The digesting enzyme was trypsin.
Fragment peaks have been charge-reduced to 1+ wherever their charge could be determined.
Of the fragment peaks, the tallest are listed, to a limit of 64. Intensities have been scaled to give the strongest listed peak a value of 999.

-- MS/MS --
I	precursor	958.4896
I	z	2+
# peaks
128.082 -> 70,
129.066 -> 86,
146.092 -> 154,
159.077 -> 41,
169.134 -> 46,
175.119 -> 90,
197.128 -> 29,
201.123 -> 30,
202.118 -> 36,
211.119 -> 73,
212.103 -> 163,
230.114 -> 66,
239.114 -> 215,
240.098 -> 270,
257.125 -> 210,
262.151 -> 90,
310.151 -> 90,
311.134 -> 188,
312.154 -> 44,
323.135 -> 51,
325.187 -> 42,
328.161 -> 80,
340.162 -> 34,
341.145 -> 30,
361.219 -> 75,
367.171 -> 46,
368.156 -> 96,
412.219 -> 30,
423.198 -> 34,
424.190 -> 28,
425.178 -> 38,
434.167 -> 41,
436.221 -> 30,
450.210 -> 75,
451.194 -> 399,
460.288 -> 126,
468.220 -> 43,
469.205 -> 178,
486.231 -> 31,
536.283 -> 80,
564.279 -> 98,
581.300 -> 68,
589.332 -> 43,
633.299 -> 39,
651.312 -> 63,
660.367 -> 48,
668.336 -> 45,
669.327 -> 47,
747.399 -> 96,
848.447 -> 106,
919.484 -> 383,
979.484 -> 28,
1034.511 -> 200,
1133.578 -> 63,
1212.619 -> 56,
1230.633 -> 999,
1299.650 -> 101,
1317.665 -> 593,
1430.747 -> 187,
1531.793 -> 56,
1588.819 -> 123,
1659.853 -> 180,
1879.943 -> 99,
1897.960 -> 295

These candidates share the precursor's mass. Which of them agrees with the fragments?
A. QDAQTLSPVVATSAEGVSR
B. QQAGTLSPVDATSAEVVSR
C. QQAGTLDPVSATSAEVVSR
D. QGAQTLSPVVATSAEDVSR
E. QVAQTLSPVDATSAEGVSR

Option B: QQAGTLSPVDATSAEVVSR. The matched b and y ions number 3 for A, 20 for B, 17 for C, 13 for D and 3 for E.

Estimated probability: 99%
Marked peaks:
129.066 internal-AG
159.077 internal-GT
169.134 internal-PV-CO
175.119 y1
197.128 internal-PV
201.123 internal-LS
212.103 internal-AGT-H2O
230.114 internal-AGT
239.114 b2-H2O
240.098 b2-NH3
257.125 b2
262.151 y2
310.151 b3-H2O
311.134 b3-NH3
312.154 internal-PVD
328.161 b3
361.219 y3
367.171 b4-H2O
368.156 b4-NH3
460.288 y4
468.220 b5-H2O
469.205 b5-NH3
486.231 b5
581.300 b6-H2O
589.332 y5
660.367 y6
668.336 b7-H2O
669.327 b7-NH3
747.399 y7
848.447 y8
919.484 y9
979.484 b10-H2O
1034.511 y10
1133.578 y11
1212.619 y12-H2O
1230.633 y12
1299.650 y13-H2O
1317.665 y13
1430.747 y14
1531.793 y15
1588.819 y16
1659.853 y17